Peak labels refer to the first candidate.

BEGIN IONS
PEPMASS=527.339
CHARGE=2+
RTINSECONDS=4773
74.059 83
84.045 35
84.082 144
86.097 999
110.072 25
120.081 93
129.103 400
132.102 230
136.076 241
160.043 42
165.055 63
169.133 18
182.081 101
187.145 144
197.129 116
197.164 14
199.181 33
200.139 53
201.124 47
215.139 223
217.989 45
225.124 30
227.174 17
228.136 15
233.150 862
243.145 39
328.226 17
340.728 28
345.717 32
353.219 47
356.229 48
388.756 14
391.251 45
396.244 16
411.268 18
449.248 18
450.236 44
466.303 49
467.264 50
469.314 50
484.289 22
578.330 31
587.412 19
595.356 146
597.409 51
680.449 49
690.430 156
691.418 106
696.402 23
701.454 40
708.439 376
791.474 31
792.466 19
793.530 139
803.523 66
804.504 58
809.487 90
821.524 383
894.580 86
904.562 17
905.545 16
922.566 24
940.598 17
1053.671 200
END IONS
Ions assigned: imm. T at 74.059 | a1 at 84.045 | imm. K-NH3 at 84.082 | imm. L/I at 86.097 | y1 at 132.102 | a2 at 197.129 | internal-LI-CO at 199.181 | y2-H2O at 215.139 | b2 at 225.124 | internal-LI at 227.174 | y2 at 233.150 | internal-KN at 243.145 | y3-H2O at 328.226 | b6-H2O^2+ at 345.717 | b3 at 353.219 | internal-LKN at 356.229 | b7^2+ at 411.268 | b4-H2O at 449.248 | b4-NH3 at 450.236 | b4 at 467.264 | internal-NKLI at 469.314 | b5-NH3 at 578.330 | y5 at 587.412 | b5 at 595.356 | a6 at 680.449 | b6-H2O at 690.430 | b6-NH3 at 691.418 | y6 at 701.454 | b6 at 708.439 | a7 at 793.530 | b7-H2O at 803.523 | b7-NH3 at 804.504 | b7 at 821.524 | a8 at 894.580 | b8-H2O at 904.562 | b8-NH3 at 905.545 | b8 at 922.566 | parent at 1053.671
Likeliest peptide: (-17.03)-QLKNKLITL
Certainty: high
Chemical formula: C49H88N12O13; Calculated mass: 1052.6594 Da; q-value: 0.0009; Protein match: E3 ubiquitin-protein ligase TRIM37 (TRIM37, O94972); Position in protein: 196-204; Species: Homo sapiens; Precursor neutral mass: 1052.663 Da; Order taken from the database: Q1-L2

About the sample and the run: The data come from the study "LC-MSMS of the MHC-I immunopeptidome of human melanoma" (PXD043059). The material is from Homo sapiens. Experimental condition: extract: MHC class I immunoprecipitated peptides. Enzyme field: none; sample not digested. The mass spectrometer was orbitrap.